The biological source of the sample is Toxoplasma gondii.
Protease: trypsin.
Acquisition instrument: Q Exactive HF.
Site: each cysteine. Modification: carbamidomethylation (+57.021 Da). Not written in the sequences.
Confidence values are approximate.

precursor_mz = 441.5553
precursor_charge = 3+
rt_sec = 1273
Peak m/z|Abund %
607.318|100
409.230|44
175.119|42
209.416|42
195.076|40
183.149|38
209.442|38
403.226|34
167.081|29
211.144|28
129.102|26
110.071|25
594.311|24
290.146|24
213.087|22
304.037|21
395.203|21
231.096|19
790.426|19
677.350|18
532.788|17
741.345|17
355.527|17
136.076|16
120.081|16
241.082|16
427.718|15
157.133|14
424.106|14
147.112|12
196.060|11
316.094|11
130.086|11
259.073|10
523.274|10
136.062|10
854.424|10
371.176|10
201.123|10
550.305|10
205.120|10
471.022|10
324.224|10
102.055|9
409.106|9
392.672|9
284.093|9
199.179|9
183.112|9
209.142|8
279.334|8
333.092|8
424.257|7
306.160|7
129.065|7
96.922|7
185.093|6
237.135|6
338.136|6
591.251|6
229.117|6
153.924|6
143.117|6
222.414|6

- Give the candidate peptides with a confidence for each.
  1) EEPLLM[+15.9949]ANPHR 0.99

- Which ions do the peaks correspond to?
  175.12 [y1], 409.23 [y3], 205.12 [y3^2], 523.27 [y4], 594.31 [y5], 741.35 [y6], 371.18 [y6^2], 854.42 [y7], 427.72 [y7^2], 532.79 [y9^2], 355.53 [y9^3], 677.35 [y6-CH4SO], 790.43 [y7-CH4SO], 241.08 [b2-H2O], 338.14 [b3-H2O], 102.06 [a1], 231.10 [a2], 110.07 [immonium H]